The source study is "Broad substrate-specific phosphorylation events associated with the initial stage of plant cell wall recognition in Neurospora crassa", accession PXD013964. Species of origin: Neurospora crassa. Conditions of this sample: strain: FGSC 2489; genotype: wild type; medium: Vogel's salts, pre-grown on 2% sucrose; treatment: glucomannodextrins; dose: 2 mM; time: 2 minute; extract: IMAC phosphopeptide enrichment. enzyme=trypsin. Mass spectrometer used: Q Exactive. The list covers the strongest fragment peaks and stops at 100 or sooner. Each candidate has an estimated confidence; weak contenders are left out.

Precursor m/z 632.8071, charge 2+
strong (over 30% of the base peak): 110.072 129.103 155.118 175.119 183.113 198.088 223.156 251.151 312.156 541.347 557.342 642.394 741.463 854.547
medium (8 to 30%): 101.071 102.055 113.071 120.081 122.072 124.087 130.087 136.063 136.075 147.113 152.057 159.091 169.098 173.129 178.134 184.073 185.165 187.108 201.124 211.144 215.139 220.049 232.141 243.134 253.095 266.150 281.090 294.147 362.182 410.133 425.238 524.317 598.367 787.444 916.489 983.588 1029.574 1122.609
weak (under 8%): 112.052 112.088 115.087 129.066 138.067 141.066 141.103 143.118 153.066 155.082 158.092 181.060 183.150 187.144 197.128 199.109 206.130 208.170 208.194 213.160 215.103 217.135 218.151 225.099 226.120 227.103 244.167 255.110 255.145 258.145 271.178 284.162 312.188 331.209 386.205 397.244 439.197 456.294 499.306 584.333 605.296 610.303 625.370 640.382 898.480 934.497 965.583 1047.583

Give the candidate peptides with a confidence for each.
- HLEFT(ph)PLATR (confidence 0.99)

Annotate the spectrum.
102.055 imm. E, 110.072 imm. H, 112.088 imm. R-NH3, 120.081 imm. F, 158.092 y1-NH3, 175.119 y1, 223.156 a2, 251.151 b2, 362.182 b3-H2O, 557.342 y5, 610.303 b5-H3PO4, 640.382 y6-H3PO4, 787.444 y7-H3PO4, 916.489 y8-H3PO4, 1029.574 y9-H3PO4

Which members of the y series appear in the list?
y1 and y5.

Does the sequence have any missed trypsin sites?
It has none.

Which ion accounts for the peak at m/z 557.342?
You are looking at y5 at m/z 557.342, which corresponds to the last 5 residues (PLATR), charge 1+.